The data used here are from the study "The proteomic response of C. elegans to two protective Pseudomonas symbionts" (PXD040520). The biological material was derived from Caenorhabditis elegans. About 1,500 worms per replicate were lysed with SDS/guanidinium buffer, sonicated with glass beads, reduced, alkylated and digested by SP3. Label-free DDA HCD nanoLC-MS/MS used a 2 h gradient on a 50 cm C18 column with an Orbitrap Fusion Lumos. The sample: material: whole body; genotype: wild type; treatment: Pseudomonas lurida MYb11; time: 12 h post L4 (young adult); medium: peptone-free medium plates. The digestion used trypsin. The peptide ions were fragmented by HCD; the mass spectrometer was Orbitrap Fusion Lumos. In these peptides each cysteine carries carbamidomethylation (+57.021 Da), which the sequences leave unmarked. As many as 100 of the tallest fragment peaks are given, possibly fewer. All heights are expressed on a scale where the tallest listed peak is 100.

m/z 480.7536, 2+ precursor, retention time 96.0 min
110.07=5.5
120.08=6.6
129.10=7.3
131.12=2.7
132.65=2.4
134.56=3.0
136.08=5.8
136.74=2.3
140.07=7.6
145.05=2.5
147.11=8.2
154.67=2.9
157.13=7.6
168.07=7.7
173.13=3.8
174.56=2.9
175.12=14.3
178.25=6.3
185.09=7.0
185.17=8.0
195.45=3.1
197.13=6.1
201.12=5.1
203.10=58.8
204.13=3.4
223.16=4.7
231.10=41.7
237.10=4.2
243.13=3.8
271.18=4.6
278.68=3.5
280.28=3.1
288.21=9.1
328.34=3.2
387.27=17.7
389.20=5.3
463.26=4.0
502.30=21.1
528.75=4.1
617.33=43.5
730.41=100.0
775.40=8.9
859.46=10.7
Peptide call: TELDDVLR [99%]
Modifications: none
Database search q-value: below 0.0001
Peaks accounted for:
m/z 730.41: y6+
m/z 203.10: a2+
m/z 617.33: y5+
m/z 231.10: b2+
m/z 502.30: y4+
m/z 387.27: y3+
m/z 175.12: y1+
m/z 859.46: y7+
m/z 288.21: y2+
m/z 271.18: y2-NH3+
m/z 243.13: int EL